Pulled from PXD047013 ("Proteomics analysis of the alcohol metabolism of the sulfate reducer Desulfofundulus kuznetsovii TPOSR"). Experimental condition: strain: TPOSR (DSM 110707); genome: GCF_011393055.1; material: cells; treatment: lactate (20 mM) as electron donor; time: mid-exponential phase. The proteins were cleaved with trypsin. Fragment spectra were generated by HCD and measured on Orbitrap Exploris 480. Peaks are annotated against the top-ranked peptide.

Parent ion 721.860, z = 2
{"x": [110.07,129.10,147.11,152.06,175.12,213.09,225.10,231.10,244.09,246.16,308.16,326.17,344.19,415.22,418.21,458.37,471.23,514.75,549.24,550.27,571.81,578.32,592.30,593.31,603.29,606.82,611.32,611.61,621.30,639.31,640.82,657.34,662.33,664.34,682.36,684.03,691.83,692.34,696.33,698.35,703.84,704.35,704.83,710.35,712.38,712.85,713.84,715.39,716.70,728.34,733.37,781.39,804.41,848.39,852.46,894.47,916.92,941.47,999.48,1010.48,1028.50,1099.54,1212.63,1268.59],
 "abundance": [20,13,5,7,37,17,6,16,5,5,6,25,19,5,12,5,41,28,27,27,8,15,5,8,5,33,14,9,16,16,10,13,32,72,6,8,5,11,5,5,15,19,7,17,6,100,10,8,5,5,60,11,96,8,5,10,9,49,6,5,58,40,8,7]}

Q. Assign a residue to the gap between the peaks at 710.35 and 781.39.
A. Delta = 71.04; match: alanine (A) (residue mass 71.04).

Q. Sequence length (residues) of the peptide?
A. Peptide length = 14 residues.

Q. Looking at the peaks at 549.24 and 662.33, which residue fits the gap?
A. The gap is 113.09, which matches leucine or isoleucine (L/I), residue mass 113.08.

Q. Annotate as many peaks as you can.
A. y1 +R (175.12), y4 +GAD (418.21), y5 +M (549.24), y6 +L (662.33), y7 +A (733.37), y8 +A (804.41), y9 +H (941.47), y9++ (471.23), y10 +S (1028.50), y10++ (514.75), y11 +A (1099.54), y11++ (550.27), y12 +L (1212.63), y12++ (606.82), y13++ +T (657.34), b2 +ET (231.10), b3 +L (344.19), b4 +A (415.22), b6 +SH (639.31), b7 +A (710.35), b8 +A (781.39), b9 +L (894.47), b13 (1268.59), y10-H2O (1010.48), b2-H2O (213.09), b3-H2O (326.17), b6-H2O (621.30), b7-H2O (692.34), a6 (611.32), a7 (682.36), p-H2O++ (712.85), int(SH) (225.10), int(GAD) (244.09), immonium H (110.07)

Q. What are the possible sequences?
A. {"ETLASHAALMGADR": "99%"}